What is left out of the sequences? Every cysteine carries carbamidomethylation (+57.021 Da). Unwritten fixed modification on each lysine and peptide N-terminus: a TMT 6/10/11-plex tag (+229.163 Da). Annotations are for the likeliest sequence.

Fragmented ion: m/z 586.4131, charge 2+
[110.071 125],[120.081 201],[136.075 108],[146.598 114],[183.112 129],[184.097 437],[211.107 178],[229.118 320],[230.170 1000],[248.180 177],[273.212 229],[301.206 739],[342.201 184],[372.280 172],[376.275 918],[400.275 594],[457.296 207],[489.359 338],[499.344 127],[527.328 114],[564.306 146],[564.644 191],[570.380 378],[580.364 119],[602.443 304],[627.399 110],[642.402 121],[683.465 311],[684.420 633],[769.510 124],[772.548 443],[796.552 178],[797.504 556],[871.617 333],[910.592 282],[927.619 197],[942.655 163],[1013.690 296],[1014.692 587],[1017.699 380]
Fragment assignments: y1 +K = 376.275; y2 +L = 489.359; y3 +L = 602.443; y5 +GL = 772.548; y6 +V = 871.617; b1 +A = 301.206; b2 +V = 400.275; b3 +G = 457.296; b4 +L = 570.380; b5 +L = 683.465; b6 +L = 796.552; a1 = 273.212; a2 = 372.280; whole tag = 230.170
Top hit: AVGLLLK [98%]
Modifications: only the fixed ones
Elemental formula: C50[13C]8H104N10[15N]2O12
From protein: HEAT repeat domain-containing protein (DQK91_12870, A0A6P1ZFV3)
Organism: Oceanidesulfovibrio marinus
Residues whose order the peaks leave open: none

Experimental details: Species of origin: Oceanidesulfovibrio marinus. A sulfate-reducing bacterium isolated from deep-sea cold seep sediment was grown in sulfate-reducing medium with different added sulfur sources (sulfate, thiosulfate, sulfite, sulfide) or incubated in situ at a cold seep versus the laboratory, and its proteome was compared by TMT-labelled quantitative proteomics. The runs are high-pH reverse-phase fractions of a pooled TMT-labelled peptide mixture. Sample details: run type: fraction series; strain: CS1; material: cells. The digesting enzyme was trypsin. Fragmentation was carried out by HCD, with Q Exactive Plus as the instrument.